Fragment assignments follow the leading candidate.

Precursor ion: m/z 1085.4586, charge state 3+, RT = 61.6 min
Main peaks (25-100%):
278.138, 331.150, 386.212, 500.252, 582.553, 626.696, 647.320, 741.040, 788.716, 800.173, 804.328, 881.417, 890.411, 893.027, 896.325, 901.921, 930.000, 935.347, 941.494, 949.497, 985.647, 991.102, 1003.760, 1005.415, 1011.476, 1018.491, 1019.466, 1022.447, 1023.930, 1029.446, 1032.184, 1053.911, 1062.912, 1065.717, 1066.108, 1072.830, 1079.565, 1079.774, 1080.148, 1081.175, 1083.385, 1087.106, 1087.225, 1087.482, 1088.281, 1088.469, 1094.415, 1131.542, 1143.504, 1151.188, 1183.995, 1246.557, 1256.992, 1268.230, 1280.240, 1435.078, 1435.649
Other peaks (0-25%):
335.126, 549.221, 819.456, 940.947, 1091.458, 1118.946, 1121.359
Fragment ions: y3 +PNR = 386.212, y4 +N = 500.252, y5 +F = 647.320, y7 +NE = 890.411, y9 +LQ = 1131.542, y10 +D = 1246.557, y14(2+) = 881.417, y16(2+) +FE = 1019.466, b18(2+) = 1118.946, b23(2+) = 1435.078, b17-NH3(2+) = 1053.911, precursor-NH3(3+) = 1079.774
First choice: IDDDDDERENFEITDWDLQNEFNPNR (prob. 0.90)
Molecular formula: C137H196N38O55
Precursor error: -5.2 ppm
Explained intensity: 25%
Backbone bonds with an ion: 9 of 25
From protein: Tuftelin-interacting protein 11 (TFIP11, Q9UBB9)
Protein positions: 14-39
Observed mass: 3253.354 Da

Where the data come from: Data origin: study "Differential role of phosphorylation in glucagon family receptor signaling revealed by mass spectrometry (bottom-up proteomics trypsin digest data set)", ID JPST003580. Sample source (organism): Homo sapiens. Sample conditions: strain: FreeStyle 293-F; material: cells; treatment: glucagon (1-29); dose: 1 µM; time: 10 min. Proteins were proteolysed with trypsin.